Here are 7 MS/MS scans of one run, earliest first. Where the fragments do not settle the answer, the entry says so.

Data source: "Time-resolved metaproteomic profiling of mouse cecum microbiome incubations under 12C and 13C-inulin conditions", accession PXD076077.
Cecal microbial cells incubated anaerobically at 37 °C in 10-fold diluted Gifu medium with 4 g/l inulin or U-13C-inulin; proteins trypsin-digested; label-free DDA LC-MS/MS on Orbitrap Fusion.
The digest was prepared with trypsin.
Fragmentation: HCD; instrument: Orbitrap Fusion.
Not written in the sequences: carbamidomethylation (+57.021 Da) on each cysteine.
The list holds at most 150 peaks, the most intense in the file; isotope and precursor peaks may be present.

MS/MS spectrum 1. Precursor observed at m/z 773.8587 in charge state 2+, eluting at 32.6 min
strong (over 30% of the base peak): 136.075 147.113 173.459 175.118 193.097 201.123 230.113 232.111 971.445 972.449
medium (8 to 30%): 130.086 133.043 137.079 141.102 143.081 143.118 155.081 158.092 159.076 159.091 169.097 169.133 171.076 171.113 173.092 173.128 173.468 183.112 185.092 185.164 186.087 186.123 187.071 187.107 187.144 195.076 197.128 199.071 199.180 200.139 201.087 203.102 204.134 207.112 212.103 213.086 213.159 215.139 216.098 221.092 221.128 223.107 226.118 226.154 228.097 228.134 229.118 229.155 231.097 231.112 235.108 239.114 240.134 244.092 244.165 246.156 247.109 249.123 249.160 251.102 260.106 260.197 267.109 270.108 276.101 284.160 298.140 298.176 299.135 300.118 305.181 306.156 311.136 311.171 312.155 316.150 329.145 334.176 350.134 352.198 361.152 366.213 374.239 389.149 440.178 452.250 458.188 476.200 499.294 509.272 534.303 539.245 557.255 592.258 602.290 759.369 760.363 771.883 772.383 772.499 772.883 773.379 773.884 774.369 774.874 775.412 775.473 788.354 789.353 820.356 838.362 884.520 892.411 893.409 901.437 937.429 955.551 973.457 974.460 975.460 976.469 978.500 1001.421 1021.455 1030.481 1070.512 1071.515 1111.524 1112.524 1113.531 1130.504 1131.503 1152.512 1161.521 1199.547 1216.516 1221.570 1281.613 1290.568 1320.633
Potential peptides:
- TGSTEVPDSYGFGTK picked at isotope +1 (98%)
Peaks accounted for:
m/z 130.086: y1-NH3
m/z 136.075: imm. Y
m/z 137.079: imm. Y isotope
m/z 147.113: y1
m/z 159.076: b2
m/z 228.097: b3-H2O
m/z 300.118: PDS internal
m/z 305.181: y3
m/z 312.155: VPD internal
m/z 329.145: b4-H2O
m/z 452.250: y4
m/z 458.188: b5-H2O
m/z 476.200: b5
m/z 509.272: y5
m/z 557.255: b6-H2O
m/z 759.369: y7
m/z 971.445: y9
m/z 972.449: y9 isotope
m/z 973.457: y9 2nd isotope
m/z 974.460: y9 3rd isotope
m/z 1070.512: y10
m/z 1071.515: y10 isotope
m/z 1199.547: y11

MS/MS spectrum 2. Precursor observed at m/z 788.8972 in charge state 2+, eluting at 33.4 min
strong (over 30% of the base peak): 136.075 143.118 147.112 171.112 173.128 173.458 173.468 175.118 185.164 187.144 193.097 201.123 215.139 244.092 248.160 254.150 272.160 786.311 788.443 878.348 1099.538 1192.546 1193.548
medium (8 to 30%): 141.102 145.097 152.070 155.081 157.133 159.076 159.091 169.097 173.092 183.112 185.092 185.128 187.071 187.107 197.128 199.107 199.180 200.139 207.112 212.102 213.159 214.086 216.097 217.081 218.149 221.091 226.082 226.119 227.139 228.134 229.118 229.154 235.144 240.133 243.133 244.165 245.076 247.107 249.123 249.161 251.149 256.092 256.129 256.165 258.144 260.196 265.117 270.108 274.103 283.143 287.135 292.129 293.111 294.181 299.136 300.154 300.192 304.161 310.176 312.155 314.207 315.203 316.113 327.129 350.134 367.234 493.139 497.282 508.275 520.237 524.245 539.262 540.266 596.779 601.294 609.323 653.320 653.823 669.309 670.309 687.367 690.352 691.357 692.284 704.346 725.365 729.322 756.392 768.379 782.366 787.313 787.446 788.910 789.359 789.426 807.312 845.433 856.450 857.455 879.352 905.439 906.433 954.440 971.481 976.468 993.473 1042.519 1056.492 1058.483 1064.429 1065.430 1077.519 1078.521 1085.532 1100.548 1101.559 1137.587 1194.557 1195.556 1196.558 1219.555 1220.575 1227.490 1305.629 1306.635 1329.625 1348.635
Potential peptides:
- GITIN[Deamidated]TAHVEYETK (99%)
Peaks accounted for:
m/z 136.075: imm. Y
m/z 143.118: a2
m/z 147.112: y1
m/z 171.112: b2
m/z 244.165: a3
m/z 248.160: y2
m/z 249.161: y2 isotope
m/z 254.150: b3-H2O
m/z 272.160: b3
m/z 367.234: b4-H2O
m/z 539.262: y9(2+)
m/z 540.266: y4
m/z 596.779: y10(2+)
m/z 653.320: y11(2+)
m/z 653.823: y11(2+) isotope
m/z 669.309: y5
m/z 670.309: y5 isotope
m/z 768.379: y6
m/z 905.439: y7
m/z 976.468: y8
m/z 1077.519: y9
m/z 1078.521: y9 isotope
m/z 1192.546: y10
m/z 1193.548: y10 isotope
m/z 1194.557: y10 2nd isotope
m/z 1195.556: y10 3rd isotope
m/z 1305.629: y11
m/z 1306.635: y11 isotope
m/z 1329.625: b12

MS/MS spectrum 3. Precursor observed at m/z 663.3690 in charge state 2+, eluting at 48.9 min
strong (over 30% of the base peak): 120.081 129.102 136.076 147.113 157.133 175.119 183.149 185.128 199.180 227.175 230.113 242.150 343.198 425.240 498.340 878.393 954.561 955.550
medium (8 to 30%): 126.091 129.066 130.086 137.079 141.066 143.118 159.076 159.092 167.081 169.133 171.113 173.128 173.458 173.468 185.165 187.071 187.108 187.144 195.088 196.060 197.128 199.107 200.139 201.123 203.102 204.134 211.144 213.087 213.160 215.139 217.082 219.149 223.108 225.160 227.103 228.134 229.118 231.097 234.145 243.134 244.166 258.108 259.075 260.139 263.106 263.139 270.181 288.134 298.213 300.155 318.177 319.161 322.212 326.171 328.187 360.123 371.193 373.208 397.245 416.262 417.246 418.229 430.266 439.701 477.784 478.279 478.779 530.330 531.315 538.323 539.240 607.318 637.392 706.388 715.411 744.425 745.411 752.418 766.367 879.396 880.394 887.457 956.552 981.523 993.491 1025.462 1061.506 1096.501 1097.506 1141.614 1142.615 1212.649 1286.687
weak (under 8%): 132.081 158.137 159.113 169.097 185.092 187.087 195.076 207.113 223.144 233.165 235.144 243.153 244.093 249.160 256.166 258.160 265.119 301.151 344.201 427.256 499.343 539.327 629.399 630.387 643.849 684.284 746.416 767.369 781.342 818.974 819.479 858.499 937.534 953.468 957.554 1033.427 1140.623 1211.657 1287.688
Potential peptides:
- IAGEPIDVLVN[Deamidated]GK (90%)
Peaks accounted for:
m/z 129.102: y1-H2O
m/z 130.086: y1-NH3
m/z 147.113: y1
m/z 157.133: a2
m/z 158.137: a2 isotope
m/z 185.128: b2
m/z 187.108: y2-NH3
m/z 204.134: y2
m/z 242.150: b3
m/z 243.153: b3 isotope
m/z 258.108: AGE internal
m/z 301.151: y3-H2O
m/z 319.161: y3
m/z 326.171: PID internal
m/z 328.187: IDV internal
m/z 343.198: a4
m/z 344.201: a4 isotope
m/z 371.193: b4
m/z 373.208: y7(2+)
m/z 418.229: y4
m/z 425.240: PIDV internal
m/z 427.256: DVLV internal
m/z 478.279: y9(2+)
m/z 478.779: y9(2+) isotope
m/z 531.315: y5
m/z 538.323: PIDVL internal
m/z 539.327: PIDVL internal isotope
m/z 630.387: y6
m/z 637.392: PIDVLV internal
m/z 745.411: y7
m/z 746.416: y7 isotope
m/z 858.499: y8
m/z 937.534: y9-H2O
m/z 955.550: y9
m/z 956.552: y9 isotope
m/z 957.554: y9 2nd isotope
m/z 1141.614: y11
m/z 1142.615: y11 isotope
m/z 1212.649: y12

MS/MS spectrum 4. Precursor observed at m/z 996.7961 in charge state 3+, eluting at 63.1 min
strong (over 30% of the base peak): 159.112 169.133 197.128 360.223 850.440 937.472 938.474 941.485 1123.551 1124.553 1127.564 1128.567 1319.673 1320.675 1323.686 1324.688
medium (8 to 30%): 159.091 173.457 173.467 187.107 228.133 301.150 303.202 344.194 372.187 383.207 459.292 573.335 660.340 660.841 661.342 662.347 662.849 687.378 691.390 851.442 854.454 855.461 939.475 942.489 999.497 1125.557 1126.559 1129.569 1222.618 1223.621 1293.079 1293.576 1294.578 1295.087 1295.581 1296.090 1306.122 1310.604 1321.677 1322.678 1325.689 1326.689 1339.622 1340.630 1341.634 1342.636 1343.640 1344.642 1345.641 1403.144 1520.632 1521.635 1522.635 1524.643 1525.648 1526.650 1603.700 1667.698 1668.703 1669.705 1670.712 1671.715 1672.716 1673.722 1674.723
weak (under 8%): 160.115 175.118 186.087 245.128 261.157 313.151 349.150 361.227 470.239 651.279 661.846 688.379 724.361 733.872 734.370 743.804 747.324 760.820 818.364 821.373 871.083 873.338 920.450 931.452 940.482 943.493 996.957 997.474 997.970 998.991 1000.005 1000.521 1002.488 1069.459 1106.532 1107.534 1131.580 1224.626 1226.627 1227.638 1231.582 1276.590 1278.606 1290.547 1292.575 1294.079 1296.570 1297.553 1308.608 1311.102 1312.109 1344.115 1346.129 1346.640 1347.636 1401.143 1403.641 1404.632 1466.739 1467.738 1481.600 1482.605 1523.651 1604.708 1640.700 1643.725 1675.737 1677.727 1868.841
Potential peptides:
- SVNAYM[Oxidation]LGEHGDTEFPVWSYNNVGGVK picked at isotope +2 (90%)
- SVNAYMLGEH[Oxidation]GDTEFPVWSYNNVGGVK picked at isotope +2 (10%)
The doubt is over which residue is modified.
Peaks accounted for for the leading candidate:
m/z 159.091: imm. W
m/z 159.112: a2
m/z 160.115: a2 isotope
m/z 169.133: PV-CO internal
m/z 186.087: NA internal
m/z 187.107: b2
m/z 197.128: PV internal
m/z 245.128: FP internal
m/z 301.150: b3
m/z 303.202: y3
m/z 344.194: y7(2+)
m/z 349.150: NAY internal
m/z 360.223: y4
m/z 361.227: y4 isotope
m/z 372.187: b4
m/z 383.207: PVW internal
m/z 459.292: y5
m/z 470.239: PVWS internal
m/z 573.335: y6
m/z 660.340: y12(2+)
m/z 660.841: y12(2+) isotope
m/z 661.342: y12(2+) 2nd isotope
m/z 661.846: y12(2+) 3rd isotope
m/z 687.378: y7
m/z 688.379: y7 isotope
m/z 733.872: y13(2+)
m/z 734.370: y13(2+) isotope
m/z 760.820: b14(2+)
m/z 850.440: y8
m/z 851.442: y8 isotope
m/z 920.450: y9-NH3
m/z 937.472: y9
m/z 938.474: y9 isotope
m/z 939.475: y9 2nd isotope
m/z 940.482: y9 3rd isotope
m/z 1106.532: y10-NH3
m/z 1107.534: y10-NH3 isotope
m/z 1123.551: y10
m/z 1124.553: y10 isotope
m/z 1125.557: y10 2nd isotope
m/z 1126.559: y10 3rd isotope
m/z 1222.618: y11
m/z 1223.621: y11 isotope
m/z 1224.626: y11 2nd isotope
m/z 1290.547: b12
m/z 1319.673: y12
m/z 1320.675: y12 isotope
m/z 1321.677: y12 2nd isotope
m/z 1322.678: y12 3rd isotope
m/z 1466.739: y13
m/z 1467.738: y13 isotope
m/z 1520.632: b14
m/z 1521.635: b14 isotope
m/z 1522.635: b14 2nd isotope
m/z 1523.651: b14 3rd isotope
m/z 1603.700: b15-CH4SO
m/z 1604.708: b15-CH4SO isotope
m/z 1667.698: b15
m/z 1668.703: b15 isotope
m/z 1669.705: b15 2nd isotope
m/z 1670.712: b15 3rd isotope

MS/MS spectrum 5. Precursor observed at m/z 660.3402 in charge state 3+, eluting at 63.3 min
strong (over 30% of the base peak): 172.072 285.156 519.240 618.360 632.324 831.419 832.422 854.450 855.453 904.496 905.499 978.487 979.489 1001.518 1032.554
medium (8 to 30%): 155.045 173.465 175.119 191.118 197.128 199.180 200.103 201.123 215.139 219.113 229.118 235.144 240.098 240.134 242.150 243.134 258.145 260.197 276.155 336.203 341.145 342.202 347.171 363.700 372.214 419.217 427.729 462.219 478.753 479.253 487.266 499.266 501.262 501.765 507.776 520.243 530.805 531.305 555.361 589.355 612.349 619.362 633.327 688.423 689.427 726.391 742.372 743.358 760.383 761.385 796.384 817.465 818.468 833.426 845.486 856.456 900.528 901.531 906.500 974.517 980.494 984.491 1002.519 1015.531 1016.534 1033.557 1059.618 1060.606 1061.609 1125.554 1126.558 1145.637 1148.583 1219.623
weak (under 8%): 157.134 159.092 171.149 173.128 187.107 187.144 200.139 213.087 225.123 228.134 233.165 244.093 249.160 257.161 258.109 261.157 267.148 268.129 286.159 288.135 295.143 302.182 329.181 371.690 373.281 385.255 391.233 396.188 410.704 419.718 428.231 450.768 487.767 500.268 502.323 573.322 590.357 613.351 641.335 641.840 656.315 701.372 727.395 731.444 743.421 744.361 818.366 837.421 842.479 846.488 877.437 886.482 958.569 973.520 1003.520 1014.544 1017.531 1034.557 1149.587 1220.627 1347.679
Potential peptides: none found

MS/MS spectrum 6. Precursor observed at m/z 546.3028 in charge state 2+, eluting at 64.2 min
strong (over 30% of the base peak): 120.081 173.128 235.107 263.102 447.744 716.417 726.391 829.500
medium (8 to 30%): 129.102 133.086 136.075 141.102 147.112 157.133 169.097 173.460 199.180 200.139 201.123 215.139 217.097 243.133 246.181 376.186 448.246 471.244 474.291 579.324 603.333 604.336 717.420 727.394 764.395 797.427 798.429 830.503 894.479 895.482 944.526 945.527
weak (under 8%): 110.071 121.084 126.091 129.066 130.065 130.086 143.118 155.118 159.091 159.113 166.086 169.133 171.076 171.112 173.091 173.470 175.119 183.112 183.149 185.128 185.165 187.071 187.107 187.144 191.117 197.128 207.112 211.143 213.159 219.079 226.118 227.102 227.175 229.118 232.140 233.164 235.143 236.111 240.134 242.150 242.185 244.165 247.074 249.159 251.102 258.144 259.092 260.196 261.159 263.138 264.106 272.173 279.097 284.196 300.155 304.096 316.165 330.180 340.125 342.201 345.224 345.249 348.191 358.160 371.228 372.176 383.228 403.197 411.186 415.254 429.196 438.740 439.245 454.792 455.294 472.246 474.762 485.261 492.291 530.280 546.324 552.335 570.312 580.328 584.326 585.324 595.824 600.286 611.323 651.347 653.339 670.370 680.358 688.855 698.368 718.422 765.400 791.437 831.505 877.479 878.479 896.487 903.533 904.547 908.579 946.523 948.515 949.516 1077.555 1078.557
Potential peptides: not identified

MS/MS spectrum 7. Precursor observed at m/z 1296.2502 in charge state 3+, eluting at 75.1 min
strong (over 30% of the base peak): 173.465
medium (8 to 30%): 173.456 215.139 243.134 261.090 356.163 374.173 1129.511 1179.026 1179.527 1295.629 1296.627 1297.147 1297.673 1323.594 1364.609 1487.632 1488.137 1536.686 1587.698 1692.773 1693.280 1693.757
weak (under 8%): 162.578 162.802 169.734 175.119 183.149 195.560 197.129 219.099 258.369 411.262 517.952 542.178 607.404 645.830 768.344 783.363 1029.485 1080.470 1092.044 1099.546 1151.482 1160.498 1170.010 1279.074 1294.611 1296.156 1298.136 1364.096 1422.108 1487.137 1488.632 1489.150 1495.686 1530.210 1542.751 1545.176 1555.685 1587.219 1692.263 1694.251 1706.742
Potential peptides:
- ELMEPISIMDGDSLPVSAFM[Oxidation]GNPDGQFEHGASAYEK picked at isotope +1 (50%)
- ELMEPISIM[Oxidation]DGDSLPVSAFMGNPDGQFEHGASAYEK picked at isotope +1 (35%)
The doubt is over which residue is modified.
Peaks accounted for for the leading candidate:
m/z 215.139: a2
m/z 243.134: b2
m/z 356.163: b3-H2O
m/z 374.173: b3
m/z 411.262: PISI internal
m/z 768.344: y14(2+)
m/z 1323.594: y12
m/z 1364.096: y26(2+)
m/z 1364.609: y26(2+) isotope
m/z 1487.137: y28(2+)
m/z 1487.632: y28(2+) isotope
m/z 1488.137: y28(2+) 2nd isotope
m/z 1488.632: y28(2+) 3rd isotope
m/z 1692.263: y32(2+)
m/z 1692.773: y32(2+) isotope
m/z 1693.280: y32(2+) 2nd isotope
m/z 1706.742: y16